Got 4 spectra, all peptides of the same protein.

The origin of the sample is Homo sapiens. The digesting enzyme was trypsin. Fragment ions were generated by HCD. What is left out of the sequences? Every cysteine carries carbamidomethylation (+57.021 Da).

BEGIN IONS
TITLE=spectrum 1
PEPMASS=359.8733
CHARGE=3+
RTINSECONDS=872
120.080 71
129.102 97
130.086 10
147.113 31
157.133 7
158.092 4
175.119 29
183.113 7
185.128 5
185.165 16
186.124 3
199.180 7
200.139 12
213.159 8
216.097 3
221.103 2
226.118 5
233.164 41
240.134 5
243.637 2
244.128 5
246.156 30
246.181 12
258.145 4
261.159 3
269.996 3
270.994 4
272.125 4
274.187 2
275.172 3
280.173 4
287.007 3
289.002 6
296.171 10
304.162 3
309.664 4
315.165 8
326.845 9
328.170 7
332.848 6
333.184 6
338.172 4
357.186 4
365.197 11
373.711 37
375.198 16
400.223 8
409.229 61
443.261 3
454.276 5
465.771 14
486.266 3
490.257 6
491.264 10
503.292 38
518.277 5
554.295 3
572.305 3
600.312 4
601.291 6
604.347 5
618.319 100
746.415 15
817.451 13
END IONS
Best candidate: FIAKDKEAR
Match probability: 0.99
Peak assignments: imm. F (120.08), internal-IA-CO (157.13), y1-NH3 (158.09), y1 (175.12), internal-IA (185.13), internal-AK (200.14), a2 (233.16), internal-KE-H2O (240.13), y4-NH3++ (243.64), internal-KD (244.13), y2 (246.16), internal-KE (258.15), b2 (261.16), y5++ (309.66), internal-AKD (315.17), y3-H2O (357.19), y6-NH3++ (365.20), y6++ (373.71), y3 (375.20), y7-H2O++ (400.22), y7++ (409.23), b4-NH3 (443.26), y8++ (465.77), y4-NH3 (486.27), y4 (503.29), y5-H2O (600.31), y5-NH3 (601.29), y5 (618.32), y6 (746.42), y7 (817.45)

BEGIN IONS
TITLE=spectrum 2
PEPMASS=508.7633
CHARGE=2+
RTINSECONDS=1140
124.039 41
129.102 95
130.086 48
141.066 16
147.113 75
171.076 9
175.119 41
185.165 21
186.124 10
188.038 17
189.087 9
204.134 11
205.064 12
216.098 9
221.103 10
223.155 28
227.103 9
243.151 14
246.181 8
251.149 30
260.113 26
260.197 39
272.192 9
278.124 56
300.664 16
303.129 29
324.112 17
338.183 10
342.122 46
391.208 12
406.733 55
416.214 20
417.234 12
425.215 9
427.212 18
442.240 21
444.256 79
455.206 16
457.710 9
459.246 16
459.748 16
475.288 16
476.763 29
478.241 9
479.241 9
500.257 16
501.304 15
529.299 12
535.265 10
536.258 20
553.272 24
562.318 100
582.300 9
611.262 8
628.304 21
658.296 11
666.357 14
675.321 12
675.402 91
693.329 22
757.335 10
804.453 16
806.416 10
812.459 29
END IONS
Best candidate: GM[Oxidation]HISSQIK
Match probability: 0.99
Peak assignments: y1-H2O (129.10), y1-NH3 (130.09), b2-CH4SO (141.07), y1 (147.11), b2 (205.06), y2 (260.20), b3-CH4SO (278.12), internal-SSQ (303.13), b3-H2O (324.11), internal-HIS (338.18), b3 (342.12), b4-CH4SO (391.21), y7++ (406.73), internal-ISSQ (416.21), internal-HISS (425.22), a4 (427.21), b4 (455.21), y4 (475.29), parent-CH4SO++ (476.76), b5-CH4SO (478.24), y5 (562.32), b6-H2O (611.26), y6 (675.40), b7-CH4SO (693.33), b7 (757.34), b8-CH4SO (806.42), y7 (812.46)

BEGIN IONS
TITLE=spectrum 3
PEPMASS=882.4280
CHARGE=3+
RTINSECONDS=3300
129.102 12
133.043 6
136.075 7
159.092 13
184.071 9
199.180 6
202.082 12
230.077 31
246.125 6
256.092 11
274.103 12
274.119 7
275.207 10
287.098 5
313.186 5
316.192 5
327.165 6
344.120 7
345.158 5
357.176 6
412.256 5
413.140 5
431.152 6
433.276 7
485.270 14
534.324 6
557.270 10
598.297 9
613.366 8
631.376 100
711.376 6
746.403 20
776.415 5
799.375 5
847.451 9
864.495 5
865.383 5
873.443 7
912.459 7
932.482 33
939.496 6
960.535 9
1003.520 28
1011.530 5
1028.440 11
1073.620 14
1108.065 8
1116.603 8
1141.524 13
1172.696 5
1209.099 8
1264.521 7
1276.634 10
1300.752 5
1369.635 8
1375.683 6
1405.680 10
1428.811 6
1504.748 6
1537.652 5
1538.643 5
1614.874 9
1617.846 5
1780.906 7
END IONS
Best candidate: NDGGSPVTHYIVECLAWDPTGTKK
Match probability: 0.99
Peak assignments: y1-H2O (129.10), imm. C(cam) (133.04), imm. Y (136.08), imm. W (159.09), a2 (202.08), b2 (230.08), internal-CL-CO (246.13), internal-CL (274.12), y2 (275.21), b3 (287.10), y6++ (316.19), b4 (344.12), internal-CLA (345.16), internal-PTGT (357.18), b5-H2O (413.14), b5 (431.15), y4 (433.28), internal-PTGTK (485.27), y5 (534.32), internal-PVTHY (598.30), y6-H2O (613.37), y6 (631.38), y7 (746.40), b9 (865.38), y8 (932.48), y9 (1003.52), b10 (1028.44), y19++ (1108.07), y10 (1116.60), b11 (1141.52), y11 (1276.63), b13 (1369.64), y12 (1405.68), y13 (1504.75), y15 (1780.91)

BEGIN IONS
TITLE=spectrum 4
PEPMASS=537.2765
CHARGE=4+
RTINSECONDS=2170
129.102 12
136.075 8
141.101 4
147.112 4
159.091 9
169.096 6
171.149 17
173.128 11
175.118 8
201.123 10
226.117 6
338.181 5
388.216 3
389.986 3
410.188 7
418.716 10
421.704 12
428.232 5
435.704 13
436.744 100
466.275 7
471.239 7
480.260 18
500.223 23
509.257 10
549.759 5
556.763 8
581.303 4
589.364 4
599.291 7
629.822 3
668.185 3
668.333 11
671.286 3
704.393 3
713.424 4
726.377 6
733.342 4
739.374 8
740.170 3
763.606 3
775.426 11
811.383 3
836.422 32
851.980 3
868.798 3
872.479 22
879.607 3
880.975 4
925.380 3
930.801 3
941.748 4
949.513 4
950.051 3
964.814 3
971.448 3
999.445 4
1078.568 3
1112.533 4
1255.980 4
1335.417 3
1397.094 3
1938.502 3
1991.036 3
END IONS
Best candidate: VVWFRNEHELPASDKYR
Match probability: 0.99
Peak assignments: imm. Y (136.08), imm. W (159.09), a2 (171.15), y1 (175.12), y2 (338.18), y7++ (418.72), y3 (466.28), y4 (581.30), b9++ (599.29), y5 (668.33), y6 (739.37), y7 (836.42), y8 (949.51)

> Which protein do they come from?
Titin (TTN, Q8WZ42).